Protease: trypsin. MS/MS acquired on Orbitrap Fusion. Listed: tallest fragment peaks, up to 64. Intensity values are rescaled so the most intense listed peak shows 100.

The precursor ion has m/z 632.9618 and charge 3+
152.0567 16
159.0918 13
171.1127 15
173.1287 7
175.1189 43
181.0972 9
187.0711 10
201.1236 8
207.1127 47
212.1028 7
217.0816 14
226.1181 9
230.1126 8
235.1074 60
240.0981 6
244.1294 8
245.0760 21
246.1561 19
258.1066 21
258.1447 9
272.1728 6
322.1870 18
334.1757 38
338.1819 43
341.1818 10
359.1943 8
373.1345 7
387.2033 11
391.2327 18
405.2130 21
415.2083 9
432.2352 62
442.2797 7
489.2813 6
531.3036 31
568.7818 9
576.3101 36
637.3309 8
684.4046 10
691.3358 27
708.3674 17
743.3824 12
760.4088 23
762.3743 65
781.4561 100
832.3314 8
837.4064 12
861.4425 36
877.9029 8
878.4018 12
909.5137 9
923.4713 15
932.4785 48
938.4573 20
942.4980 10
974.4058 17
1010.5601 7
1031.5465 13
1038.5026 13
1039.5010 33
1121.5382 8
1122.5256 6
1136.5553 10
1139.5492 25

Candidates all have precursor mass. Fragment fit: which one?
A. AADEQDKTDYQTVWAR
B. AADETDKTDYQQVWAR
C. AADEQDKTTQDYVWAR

A, i.e. AADEQDKTDYQTVWAR. In terms of matched b and y ions, the counts are 11 for A, 6 for B and 8 for C.

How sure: 0.99
What each peak is: {"y3": 432.2352, "y1": 175.1189, "y4": 531.3036, "y9": 1139.5492, "y6": 760.4088, "b3": 258.1066, "y2": 246.1561, "b9": 974.4058, "y7": 923.4713, "immonium W": 159.0918, "y8": 1038.5026, "y6-NH3": 743.3824, "y14^2+i": 878.4018, "int. TVW": 387.2033, "y3-NH3": 415.2083, "a3": 230.1126, "y14^2": 877.9029, "y9-H2O": 1121.5382, "int. DEQ": 373.1345, "y9-NH3": 1122.5256, "b3-H2O": 240.0981}